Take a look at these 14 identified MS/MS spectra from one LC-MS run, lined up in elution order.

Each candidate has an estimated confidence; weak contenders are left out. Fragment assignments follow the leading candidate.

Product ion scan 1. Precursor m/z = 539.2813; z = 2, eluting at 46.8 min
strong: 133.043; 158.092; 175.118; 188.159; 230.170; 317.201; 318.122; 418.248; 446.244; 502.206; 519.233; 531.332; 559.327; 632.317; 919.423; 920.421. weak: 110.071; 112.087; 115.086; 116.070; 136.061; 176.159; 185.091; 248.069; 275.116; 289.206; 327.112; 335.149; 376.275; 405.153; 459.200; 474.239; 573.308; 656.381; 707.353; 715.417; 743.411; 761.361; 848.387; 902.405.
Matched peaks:
y(1)	175.118
y(2)	335.149
y(4)	519.233
y(5)	632.317
y(6)	761.361
b(1)	317.201
b(2)	446.244
b(3)	559.327
b(4)	656.381
b(5)	743.411
y(1)-NH3	158.092
y(2)-NH3	318.122
y(3)-NH3	405.153
y(4)-NH3	502.206
a(1)	289.206
a(2)	418.248
a(3)	531.332
a(5)	715.417
internal-PS	185.091
internal-SC(+57.02)	248.069
imm. R-NH3	112.087
imm. C(cam)	133.043
intact tag	230.170
Candidate: (+229.16)-SELPSC(+57.02)R, firm, 99%
Elemental formula: C41[13C]4H77N12[15N]O15S
Theoretical neutral mass: 1076.5487 Da
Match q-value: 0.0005
Residues the ladder does not order: none

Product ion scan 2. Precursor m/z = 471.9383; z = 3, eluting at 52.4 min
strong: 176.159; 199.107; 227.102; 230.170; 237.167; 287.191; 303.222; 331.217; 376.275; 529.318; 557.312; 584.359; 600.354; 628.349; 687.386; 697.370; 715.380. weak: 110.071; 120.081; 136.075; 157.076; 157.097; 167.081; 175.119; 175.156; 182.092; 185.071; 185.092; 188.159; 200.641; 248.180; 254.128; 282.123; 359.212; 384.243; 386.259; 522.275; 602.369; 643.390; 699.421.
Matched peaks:
y(1)	376.275
y(2)^2+	237.167
y(3)	602.369
y(4)	699.421
b(1)	331.217
b(3)	557.312
b(4)	628.349
b(5)	715.380
y(3)-H2O	584.359
b(5)-H2O	697.370
a(1)	303.222
a(3)	529.318
a(4)	600.354
a(5)	687.386
internal-SP-CO	157.097
internal-SP-H2O	167.081
internal-SP	185.092
internal-PE-CO	199.107
internal-PE	227.102
intact tag	230.170
Candidate: (+229.16)-TPEASPEPK(+229.16), firm, 99%
Elemental formula: C57[13C]8H106N12[15N]2O20
Theoretical neutral mass: 1412.7917 Da
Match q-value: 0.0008
Residues the ladder does not order: P2-E3

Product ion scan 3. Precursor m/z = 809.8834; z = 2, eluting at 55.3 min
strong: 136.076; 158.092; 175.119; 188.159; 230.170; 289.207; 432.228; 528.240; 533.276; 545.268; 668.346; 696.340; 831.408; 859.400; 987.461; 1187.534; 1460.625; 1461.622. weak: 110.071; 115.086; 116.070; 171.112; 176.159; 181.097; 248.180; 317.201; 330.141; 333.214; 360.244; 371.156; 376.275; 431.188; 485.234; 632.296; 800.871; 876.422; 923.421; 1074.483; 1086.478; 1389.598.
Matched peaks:
y(1)	175.119
y(5)	545.268
y(6)	632.296
y(8)	923.421
y(9)	1086.478
y(10)	1187.534
b(1)	317.201
b(2)	432.228
b(3)	533.276
b(4)	696.340
b(5)	859.400
b(6)	987.461
b(7)	1074.483
y(1)-NH3	158.092
y(3)-NH3	330.141
y(4)-NH3	431.188
y(5)-NH3	528.240
a(1)	289.207
a(4)	668.346
a(5)	831.408
prec-H2O^2+	800.871
internal-PTGD	371.156
imm. Y	136.076
intact tag	230.170
Candidate: (+229.16)-SDTYYQSPTGDR, firm, 99%
Elemental formula: C66[13C]4H104N17[15N]O26
Theoretical neutral mass: 1617.7474 Da
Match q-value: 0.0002
Residues the ladder does not order: P8-D11

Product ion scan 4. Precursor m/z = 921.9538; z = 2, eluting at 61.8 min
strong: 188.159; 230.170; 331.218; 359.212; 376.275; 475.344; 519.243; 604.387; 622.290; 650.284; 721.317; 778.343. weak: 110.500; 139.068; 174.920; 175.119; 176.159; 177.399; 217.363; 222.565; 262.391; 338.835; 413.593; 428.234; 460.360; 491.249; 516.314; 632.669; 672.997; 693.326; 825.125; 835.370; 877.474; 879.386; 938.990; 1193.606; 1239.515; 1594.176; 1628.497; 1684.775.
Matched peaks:
y(1)	376.275
y(2)	475.344
y(3)	604.387
y(6)	877.474
y(10)	1193.606
b(1)	359.212
b(2)	519.243
b(3)	650.284
b(4)	721.317
b(5)	778.343
b(6)	879.386
b(10)	1239.515
a(1)	331.218
a(2)	491.249
a(3)	622.290
a(4)	693.326
intact tag	230.170
Candidate: (+229.16)-EC(+57.02)MAGTSGSEEVK(+229.16), firm, 99%
Elemental formula: C69[13C]8H129N17[15N]2O28S2
Theoretical neutral mass: 1841.8905 Da
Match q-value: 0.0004
Residues the ladder does not order: G8-E10

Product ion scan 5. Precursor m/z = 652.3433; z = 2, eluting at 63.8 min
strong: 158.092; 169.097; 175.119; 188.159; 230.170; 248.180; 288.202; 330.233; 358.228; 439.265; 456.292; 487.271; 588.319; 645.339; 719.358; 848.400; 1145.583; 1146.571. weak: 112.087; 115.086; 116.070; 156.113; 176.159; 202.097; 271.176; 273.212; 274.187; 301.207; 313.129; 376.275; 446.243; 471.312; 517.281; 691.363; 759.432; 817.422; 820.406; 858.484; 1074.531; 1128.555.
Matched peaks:
y(1)	175.119
y(2)	288.202
y(4)	456.292
y(7)	817.422
b(1)	301.207
b(2)	358.228
b(3)	487.271
b(4)	588.319
b(5)	719.358
b(6)	848.400
y(1)-NH3	158.092
y(2)-NH3	271.176
y(4)-NH3	439.265
a(1)	273.212
a(2)	330.233
a(5)	691.363
a(6)	820.406
internal-PA	169.097
imm. R-NH3	112.087
intact tag	230.170
Candidate: (+229.16)-AGETMEPALR, good, 90%
Elemental formula: C52[13C]4H95N14[15N]O18S
Theoretical neutral mass: 1302.6805 Da
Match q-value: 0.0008
Residues the ladder does not order: P7-A8

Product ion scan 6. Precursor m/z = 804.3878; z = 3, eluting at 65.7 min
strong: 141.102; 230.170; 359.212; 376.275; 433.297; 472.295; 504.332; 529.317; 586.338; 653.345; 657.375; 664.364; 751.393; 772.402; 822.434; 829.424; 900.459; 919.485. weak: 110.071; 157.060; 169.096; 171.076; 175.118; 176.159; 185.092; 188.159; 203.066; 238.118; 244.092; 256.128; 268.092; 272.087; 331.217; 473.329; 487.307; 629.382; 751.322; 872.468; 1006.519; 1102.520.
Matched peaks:
y(1)	376.275
y(2)	504.332
y(3)	664.364
y(4)	751.393
y(5)	822.434
y(6)	919.485
y(7)	1006.519
b(1)	359.212
b(2)	472.295
b(3)	529.317
b(4)	586.338
b(5)	657.375
b(6)	772.402
b(7)	829.424
b(8)	900.459
b(10)	1102.520
y(2)-NH3	487.307
a(1)	331.217
a(5)	629.382
a(8)	872.468
internal-PA-CO	141.102
internal-PA	169.096
internal-SP	185.092
internal-SD	203.066
internal-SPA-H2O	238.118
internal-GAD	244.092
internal-SPA	256.128
intact tag	230.170
Candidate: (+229.16)-ELGGADGASDSTDSPASC(+57.02)QK(+229.16), firm, 99%
Elemental formula: C91[13C]8H161N25[15N]2O40S
Theoretical neutral mass: 2410.1324 Da
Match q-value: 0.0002
Residues the ladder does not order: S9-D10, S11-D13

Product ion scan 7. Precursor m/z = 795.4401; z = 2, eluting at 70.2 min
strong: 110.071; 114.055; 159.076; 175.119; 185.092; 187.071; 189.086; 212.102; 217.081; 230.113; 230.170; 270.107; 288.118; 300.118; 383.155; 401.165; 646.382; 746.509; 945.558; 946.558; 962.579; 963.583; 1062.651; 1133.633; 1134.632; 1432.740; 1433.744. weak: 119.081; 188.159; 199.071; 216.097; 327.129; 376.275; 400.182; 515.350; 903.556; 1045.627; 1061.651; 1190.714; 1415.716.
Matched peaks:
y(1)	175.119
y(4)	746.509
y(6)	962.579
y(7)	1061.651
b(1)	114.055
b(2)	185.092
b(3)	300.118
b(4)	401.165
y(2)-NH3	515.350
y(6)-NH3	945.558
b(4)-H2O	383.155
internal-ADT-H2O	270.107
internal-ADT	288.118
intact tag	230.170
y(6) iso1	963.583
Candidate: (+42.01)-AADTQVSETLK(+229.16)R, firm, 99%
Elemental formula: C64[13C]4H117N18[15N]O24
Theoretical neutral mass: 1588.8623 Da
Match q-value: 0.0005
Residues the ladder does not order: S7-E8, T9-K11

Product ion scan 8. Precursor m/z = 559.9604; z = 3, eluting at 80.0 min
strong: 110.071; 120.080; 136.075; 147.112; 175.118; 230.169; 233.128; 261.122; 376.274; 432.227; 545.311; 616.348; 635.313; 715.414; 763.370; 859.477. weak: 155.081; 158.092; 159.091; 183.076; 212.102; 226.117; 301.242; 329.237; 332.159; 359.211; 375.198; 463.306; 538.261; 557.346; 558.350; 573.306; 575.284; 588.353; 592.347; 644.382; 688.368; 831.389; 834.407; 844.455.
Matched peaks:
y(1)	175.118
y(3)	375.198
y(4)	538.261
y(5)	635.313
y(7)	763.370
y(8)	834.407
b(2)	432.227
b(3)	545.311
b(4)	616.348
b(5)	715.414
b(6)	844.455
y(1)-NH3	158.092
y(4)-NH3^2+	261.122
a(4)	588.353
internal-GAP	226.117
internal-APY	332.159
imm. Y	136.075
intact tag	230.169
Candidate: (+229.16)-SDLAVEAGAPYAER, firm, 99%
Elemental formula: C70[13C]4H117N18[15N]O25
Theoretical neutral mass: 1676.8573 Da
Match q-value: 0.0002
Residues the ladder does not order: S1-D2, G8-A9, A12-E13

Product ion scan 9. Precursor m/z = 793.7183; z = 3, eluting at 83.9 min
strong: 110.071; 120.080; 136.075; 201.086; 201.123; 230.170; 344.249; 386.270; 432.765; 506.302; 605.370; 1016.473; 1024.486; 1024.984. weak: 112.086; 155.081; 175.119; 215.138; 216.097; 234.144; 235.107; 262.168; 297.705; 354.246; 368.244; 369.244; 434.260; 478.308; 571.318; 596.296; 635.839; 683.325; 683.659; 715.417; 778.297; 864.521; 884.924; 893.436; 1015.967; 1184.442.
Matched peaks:
b(1)	386.270
b(2)^2+	262.168
b(4)^2+	368.244
b(5)	864.521
b(5)^2+	432.765
b(7)^2+	571.318
b(8)^2+	635.839
b(12)^2+	893.436
b(14)^2+	1024.486
y(2)-H2O	201.086
b(2)-NH3	506.302
b(3)-NH3	605.370
b(12)-NH3^2+	884.924
b(14)-NH3^2+	1015.967
imm. H	110.071
imm. R-NH3	112.086
imm. F	120.080
imm. Y	136.075
intact tag	230.170
b(14)-NH3^2+ iso1	1016.473
b(14)^2+ iso1	1024.984
Candidate: (+229.16)-RHVLEYNEERDDFDLEA, firm, 99%
Elemental formula: C100[13C]4H156N27[15N]O36
Theoretical neutral mass: 2378.1342 Da
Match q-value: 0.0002
Residues the ladder does not order: V3-L4, Y6-N7, E9-D12, F13-D14, L15-A17

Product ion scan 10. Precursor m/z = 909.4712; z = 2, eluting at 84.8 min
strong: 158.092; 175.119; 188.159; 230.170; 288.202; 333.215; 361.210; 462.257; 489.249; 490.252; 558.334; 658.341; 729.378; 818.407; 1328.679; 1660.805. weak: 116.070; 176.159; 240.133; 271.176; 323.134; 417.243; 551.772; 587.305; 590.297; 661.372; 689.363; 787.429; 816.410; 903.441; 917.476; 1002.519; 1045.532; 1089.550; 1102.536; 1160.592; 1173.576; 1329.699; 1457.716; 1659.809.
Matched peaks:
y(1)	175.119
y(2)	288.202
y(3)	417.243
y(7)	787.429
y(9)	1002.519
y(10)	1089.550
y(11)	1160.592
y(13)	1328.679
y(14)	1457.716
b(1)	361.210
b(2)	490.252
b(3)	587.305
b(4)	658.341
b(5)	729.378
b(6)	816.410
b(7)	903.441
b(9)	1102.536
b(10)	1173.576
y(1)-NH3	158.092
y(2)-NH3	271.176
a(1)	333.215
a(2)	462.257
internal-PAA	240.133
intact tag	230.170
Candidate: (+229.16)-MEPAASSQAAVEELR, firm, 99%
Elemental formula: C73[13C]4H129N20[15N]O27S
Theoretical neutral mass: 1816.9192 Da
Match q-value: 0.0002
Residues the ladder does not order: V11-E12

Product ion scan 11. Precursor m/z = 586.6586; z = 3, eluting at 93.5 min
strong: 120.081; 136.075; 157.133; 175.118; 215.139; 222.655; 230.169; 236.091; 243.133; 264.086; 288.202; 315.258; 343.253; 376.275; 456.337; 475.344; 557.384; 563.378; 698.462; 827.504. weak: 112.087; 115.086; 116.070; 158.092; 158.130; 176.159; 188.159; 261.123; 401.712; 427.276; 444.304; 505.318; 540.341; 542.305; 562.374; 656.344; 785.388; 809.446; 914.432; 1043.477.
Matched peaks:
y(1)	175.118
y(2)	288.202
y(3)	444.304
y(3)^2+	222.655
y(6)^2+	401.712
b(1)	343.253
b(2)	456.337
b(4)	698.462
b(5)	827.504
y(1)-NH3	158.092
y(3)-NH3	427.276
y(4)-NH3	542.305
y(5)-NH3	656.344
y(6)-NH3	785.388
y(7)-NH3	914.432
y(8)-NH3	1043.477
a(1)	315.258
a(3)	557.384
internal-LE-CO	215.139
internal-LE	243.133
imm. R-NH3	112.087
intact tag	230.169
Candidate: (+229.16)-ILELEEENDRLR, firm, 99%
Elemental formula: C72[13C]4H129N20[15N]O26
Theoretical neutral mass: 1756.9522 Da
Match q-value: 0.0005
Residues the ladder does not order: E3-L4, E7-D9

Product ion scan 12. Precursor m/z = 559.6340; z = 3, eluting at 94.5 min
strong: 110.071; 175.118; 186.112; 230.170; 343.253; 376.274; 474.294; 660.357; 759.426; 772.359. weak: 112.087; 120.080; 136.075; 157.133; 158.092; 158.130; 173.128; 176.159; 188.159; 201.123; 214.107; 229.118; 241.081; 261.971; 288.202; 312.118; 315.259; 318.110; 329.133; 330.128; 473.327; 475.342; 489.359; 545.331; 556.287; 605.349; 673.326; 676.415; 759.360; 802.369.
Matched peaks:
y(1)	175.118
b(1)	343.253
b(2)	474.294
b(3)	545.331
b(4)	660.357
b(5)	759.426
y(1)-NH3	158.092
y(5)-NH3	673.326
y(6)-NH3	802.369
a(1)	315.259
internal-VE-CO	201.123
internal-VE	229.118
internal-MAD	318.110
imm. R-NH3	112.087
intact tag	230.170
Candidate: (+229.16)-LMADVVEEETRR, firm, 99%
Elemental formula: C67[13C]4H122N19[15N]O24S
Theoretical neutral mass: 1675.8766 Da
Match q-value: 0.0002
Residues the ladder does not order: V6-R11

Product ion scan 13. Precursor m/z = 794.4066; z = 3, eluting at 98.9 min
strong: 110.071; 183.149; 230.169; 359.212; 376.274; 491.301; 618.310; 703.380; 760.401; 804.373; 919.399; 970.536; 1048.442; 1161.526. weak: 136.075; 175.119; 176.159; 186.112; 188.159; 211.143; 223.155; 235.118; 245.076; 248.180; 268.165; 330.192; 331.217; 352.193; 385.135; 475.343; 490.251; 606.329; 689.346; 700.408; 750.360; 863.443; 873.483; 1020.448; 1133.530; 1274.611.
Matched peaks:
y(1)	376.274
y(2)	491.301
y(3)	606.329
y(4)	703.380
y(4)^2+	352.193
y(5)	760.401
y(6)	873.483
y(7)	970.536
b(1)	359.212
b(2)	490.251
b(3)	618.310
b(4)	689.346
b(5)	804.373
b(6)	919.399
b(7)	1048.442
b(8)	1161.526
b(9)	1274.611
a(1)	331.217
a(7)	1020.448
a(8)	1133.530
internal-PL-CO	183.149
internal-PL	211.143
internal-HP	235.118
internal-DE	245.076
internal-PLG	268.165
internal-GPDD	385.135
imm. H	110.071
intact tag	230.169
Candidate: (+229.16)-EMQADDELLHPLGPDDK(+229.16), firm, 99%
Elemental formula: C97[13C]8H167N23[15N]2O35S
Theoretical neutral mass: 2380.1986 Da
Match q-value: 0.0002
Residues the ladder does not order: none

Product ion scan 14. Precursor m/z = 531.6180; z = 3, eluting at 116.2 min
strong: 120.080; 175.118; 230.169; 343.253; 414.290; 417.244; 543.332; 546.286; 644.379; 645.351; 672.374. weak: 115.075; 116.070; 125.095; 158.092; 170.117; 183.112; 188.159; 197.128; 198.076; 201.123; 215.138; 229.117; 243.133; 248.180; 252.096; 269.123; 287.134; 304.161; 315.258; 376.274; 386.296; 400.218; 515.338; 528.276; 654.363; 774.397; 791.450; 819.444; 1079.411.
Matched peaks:
y(1)	175.118
y(2)	304.161
y(3)	417.244
y(4)	546.286
y(5)	645.351
y(6)	774.397
b(1)	343.253
b(2)	414.290
b(3)	543.332
b(4)	672.374
b(5)	819.444
y(1)-NH3	158.092
y(2)-NH3	287.134
y(3)-NH3	400.218
y(4)-H2O	528.276
b(4)-H2O	654.363
a(1)	315.258
a(2)	386.296
a(3)	515.338
a(4)	644.379
a(5)	791.450
internal-EV-CO	201.123
internal-EL-CO	215.138
internal-EV	229.117
internal-EL	243.133
imm. F	120.080
intact tag	230.169
Candidate: (+229.16)-IAEEFEVELER, firm, 99%
Elemental formula: C68[13C]4H114N15[15N]O24
Theoretical neutral mass: 1591.8296 Da
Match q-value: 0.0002
Residues the ladder does not order: none

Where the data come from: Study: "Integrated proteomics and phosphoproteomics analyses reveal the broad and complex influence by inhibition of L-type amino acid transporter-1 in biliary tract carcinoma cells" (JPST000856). Species: Homo sapiens. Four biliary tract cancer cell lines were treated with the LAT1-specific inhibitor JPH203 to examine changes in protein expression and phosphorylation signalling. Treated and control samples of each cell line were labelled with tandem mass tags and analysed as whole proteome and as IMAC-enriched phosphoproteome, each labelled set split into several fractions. Sample details: strain: KKU-100; material: biliary tract cancer cells; extract: whole proteome. Protein digestion was performed with trypsin. The instrument in this experiment was Q Exactive.